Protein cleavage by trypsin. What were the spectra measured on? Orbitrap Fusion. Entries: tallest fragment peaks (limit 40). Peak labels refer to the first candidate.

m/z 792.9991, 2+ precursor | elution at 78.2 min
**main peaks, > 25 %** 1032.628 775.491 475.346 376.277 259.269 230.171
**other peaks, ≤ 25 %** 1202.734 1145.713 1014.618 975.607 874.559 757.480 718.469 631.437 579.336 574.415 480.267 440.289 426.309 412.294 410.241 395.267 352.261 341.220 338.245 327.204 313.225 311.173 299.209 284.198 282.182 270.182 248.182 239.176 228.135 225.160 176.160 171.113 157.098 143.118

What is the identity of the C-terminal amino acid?
Lysine, K.

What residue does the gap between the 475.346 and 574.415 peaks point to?
The difference is 99.069, which corresponds to valine (V), residue mass 99.068.

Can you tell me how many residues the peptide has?
The peptide is 15 residues long.

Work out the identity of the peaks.
y1 +K(tmt)	376.277
y2 +V	475.346
y3 +V	574.415
y4 +G	631.437
y5 +S	718.469
y6 +G	775.491
y7 +V	874.559
y8 +T	975.607
y9 +G	1032.628
y10 +L	1145.713
y11 +G	1202.734
b2 +VG	157.098
b3 +L	270.182
b5 +LG	440.289
y6-H2O	757.480
y9-H2O	1014.618
a5	412.294
int. GL-CO	143.118
int. GL	171.113
int. GLG	228.135
int. GLL	284.198
int. GLLG	341.220
whole tag	230.171

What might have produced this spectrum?
VGLLGLGTVGSGVVK(tmt)
Match confidence: secure, 99%
Competing matches: none close

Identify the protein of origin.
Homoserine dehydrogenase (hom, P19582), residues 6 to 20.

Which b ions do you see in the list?
b2, b3 and b5.